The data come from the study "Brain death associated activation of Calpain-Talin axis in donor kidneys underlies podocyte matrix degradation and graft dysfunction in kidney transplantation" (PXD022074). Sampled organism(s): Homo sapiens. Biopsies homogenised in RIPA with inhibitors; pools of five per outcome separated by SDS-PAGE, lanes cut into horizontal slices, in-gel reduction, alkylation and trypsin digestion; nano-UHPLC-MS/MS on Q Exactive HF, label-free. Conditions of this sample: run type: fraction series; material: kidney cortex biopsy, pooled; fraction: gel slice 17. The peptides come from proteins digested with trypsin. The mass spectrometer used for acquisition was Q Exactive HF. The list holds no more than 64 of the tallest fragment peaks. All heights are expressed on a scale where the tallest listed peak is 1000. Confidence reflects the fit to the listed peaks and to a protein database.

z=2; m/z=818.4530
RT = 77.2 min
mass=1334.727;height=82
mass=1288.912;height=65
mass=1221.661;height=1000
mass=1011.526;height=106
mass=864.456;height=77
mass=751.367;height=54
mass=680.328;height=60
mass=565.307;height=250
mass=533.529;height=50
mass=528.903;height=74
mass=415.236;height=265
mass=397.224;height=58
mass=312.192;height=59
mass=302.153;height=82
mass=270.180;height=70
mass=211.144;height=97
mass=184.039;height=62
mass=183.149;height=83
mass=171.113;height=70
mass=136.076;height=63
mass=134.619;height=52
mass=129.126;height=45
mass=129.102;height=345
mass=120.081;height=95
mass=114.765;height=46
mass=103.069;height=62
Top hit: [+42.0106]-MKLPIFIADAFTAR
Reliability: very strong
Molecular formula: C77H122N18O19S | Calculated monoisotopic mass: 1634.8854 Da | Explained intensity: 66% | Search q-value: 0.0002 | Organism: Homo sapiens | Order taken from the database: M1-K2, P4-I5, A10-R14
Marked peaks: 565.307 (y5), 680.328 (y6 +D), 751.367 (y7 +A), 864.456 (y8 +I), 1011.526 (y9 +F), 1221.661 (y11 +PI), 302.153 (b2 +[+42.0106]-MK), 415.236 (b3 +L), 397.224 (b3-H2O), 183.149 (int. LP-CO), 211.144 (int. LP), 120.081 (Imm-F)